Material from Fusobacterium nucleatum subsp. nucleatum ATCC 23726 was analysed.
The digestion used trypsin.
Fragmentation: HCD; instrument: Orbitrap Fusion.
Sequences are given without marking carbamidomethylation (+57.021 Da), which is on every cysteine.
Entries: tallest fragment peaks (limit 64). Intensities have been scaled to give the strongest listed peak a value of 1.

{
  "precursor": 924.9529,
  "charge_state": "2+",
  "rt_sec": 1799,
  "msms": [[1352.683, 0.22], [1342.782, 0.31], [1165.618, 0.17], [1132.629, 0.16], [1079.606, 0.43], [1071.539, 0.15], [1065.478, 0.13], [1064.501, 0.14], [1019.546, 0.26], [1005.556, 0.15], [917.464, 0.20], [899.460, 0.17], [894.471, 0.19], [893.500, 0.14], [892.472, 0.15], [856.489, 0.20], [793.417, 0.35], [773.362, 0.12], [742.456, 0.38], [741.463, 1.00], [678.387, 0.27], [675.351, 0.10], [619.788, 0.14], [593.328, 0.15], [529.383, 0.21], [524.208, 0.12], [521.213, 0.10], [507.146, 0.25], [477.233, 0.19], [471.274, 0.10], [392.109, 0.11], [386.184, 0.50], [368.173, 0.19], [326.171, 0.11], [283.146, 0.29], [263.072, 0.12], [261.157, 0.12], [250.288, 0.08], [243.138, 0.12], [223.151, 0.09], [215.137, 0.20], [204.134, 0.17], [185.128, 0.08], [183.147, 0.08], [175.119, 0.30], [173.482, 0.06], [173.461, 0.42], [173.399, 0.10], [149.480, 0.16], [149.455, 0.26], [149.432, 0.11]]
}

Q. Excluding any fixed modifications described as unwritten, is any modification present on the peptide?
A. Yes (oxidation on M1).

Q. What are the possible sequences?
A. M[Oxidation]DEDPLLYDPDIIKR
Confidence: high

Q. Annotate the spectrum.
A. 175.12 y1, 263.07 b2, 326.17 internal-DPL, 392.11 b3, 507.15 b4, 529.38 y4, 741.46 y6, 856.49 y7, 1019.55 y8, 1132.63 y9, 1342.78 y11

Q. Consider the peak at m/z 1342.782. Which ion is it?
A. m/z 1342.782 is due to y11, that is, the last 11 residues (PLLYDPDIIKR), charge 1+.